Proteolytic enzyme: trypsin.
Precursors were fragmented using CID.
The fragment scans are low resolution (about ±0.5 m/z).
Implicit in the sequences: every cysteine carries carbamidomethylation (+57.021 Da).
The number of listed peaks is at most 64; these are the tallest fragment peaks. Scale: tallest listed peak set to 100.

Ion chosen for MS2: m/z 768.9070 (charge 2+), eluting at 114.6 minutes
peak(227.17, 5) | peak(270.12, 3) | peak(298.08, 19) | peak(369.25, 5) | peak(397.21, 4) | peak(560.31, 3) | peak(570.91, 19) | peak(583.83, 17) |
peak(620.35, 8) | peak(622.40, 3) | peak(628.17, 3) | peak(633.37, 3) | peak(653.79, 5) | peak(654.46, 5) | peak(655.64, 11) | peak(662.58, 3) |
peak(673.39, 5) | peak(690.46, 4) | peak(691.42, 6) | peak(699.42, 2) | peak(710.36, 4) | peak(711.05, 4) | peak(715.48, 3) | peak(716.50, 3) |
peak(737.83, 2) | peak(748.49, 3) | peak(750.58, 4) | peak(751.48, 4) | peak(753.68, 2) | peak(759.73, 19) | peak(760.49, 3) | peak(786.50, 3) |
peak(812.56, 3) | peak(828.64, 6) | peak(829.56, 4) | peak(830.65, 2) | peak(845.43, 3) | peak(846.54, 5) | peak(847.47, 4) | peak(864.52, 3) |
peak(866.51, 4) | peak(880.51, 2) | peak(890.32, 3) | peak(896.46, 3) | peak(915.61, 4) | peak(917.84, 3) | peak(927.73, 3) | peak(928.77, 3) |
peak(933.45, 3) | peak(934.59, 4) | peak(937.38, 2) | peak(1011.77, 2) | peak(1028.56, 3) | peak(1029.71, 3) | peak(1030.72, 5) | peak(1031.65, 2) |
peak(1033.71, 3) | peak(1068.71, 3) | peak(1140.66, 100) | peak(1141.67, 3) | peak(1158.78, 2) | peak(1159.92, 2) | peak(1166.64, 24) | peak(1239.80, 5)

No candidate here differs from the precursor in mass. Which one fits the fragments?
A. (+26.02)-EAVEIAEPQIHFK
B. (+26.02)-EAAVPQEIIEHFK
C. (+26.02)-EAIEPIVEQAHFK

(+26.02)-EAAVPQEIIEHFK, labeled B.

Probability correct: 90%
Fragment ions:
1140.66	y9
759.73	prec-H2O^2+
570.91	y9^2+
298.08	b3
620.35	y10^2+
691.42	y12^2+
846.54	b8-H2O
227.17	b2
673.39	y5
1239.80	y10
369.25	a4
751.48	b7
397.21	b4
915.61	y7
1141.67	y9 13C
270.12	a3
560.31	y4
864.52	b8
786.50	y6
622.40	b6